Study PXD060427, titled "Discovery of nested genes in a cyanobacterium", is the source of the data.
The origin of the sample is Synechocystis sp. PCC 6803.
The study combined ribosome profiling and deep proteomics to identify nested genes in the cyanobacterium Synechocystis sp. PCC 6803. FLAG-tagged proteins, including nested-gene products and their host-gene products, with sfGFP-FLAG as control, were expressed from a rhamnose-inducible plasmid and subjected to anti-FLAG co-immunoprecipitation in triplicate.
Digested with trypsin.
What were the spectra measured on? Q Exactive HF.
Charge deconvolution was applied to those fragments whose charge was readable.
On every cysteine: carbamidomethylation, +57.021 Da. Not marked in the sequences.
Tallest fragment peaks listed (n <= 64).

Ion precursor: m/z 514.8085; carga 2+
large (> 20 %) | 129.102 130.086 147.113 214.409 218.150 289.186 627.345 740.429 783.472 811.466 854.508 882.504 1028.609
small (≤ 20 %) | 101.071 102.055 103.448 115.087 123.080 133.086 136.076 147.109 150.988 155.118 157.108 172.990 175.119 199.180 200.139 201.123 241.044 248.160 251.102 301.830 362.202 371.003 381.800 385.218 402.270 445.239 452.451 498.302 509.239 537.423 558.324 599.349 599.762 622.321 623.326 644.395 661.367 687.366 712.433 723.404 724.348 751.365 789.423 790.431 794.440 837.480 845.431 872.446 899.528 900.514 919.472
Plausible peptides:
* RIDELLAAK (confidence 99%)
Modified residues: none
Error: -0.1 ppm
Share of listed intensity explained: 84%
Cleavages seen: 5 of 8
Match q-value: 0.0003
Source protein: Ribosome-recycling factor (frr, P74456)
Position in protein: 167-175
Observed mass: 1027.602 Da
Order taken from the database: R1-D3, E4-L5
Fragment matches: {"147.11": "y1", "218.15": "y2", "289.19": "y3", "402.27": "y4", "644.40": "y6", "385.22": "b3", "627.35": "b5", "740.43": "b6", "811.47": "b7", "882.50": "b8", "129.10": "y1-H2O", "130.09": "y1-NH3", "200.14": "y2-H2O", "201.12": "y2-NH3", "723.40": "b6-NH3", "362.20": "b6-NH3++", "794.44": "b7-NH3", "599.35": "a5", "712.43": "a6", "783.47": "a7", "854.51": "a8", "1028.61": "prec", "102.06": "immonium E"}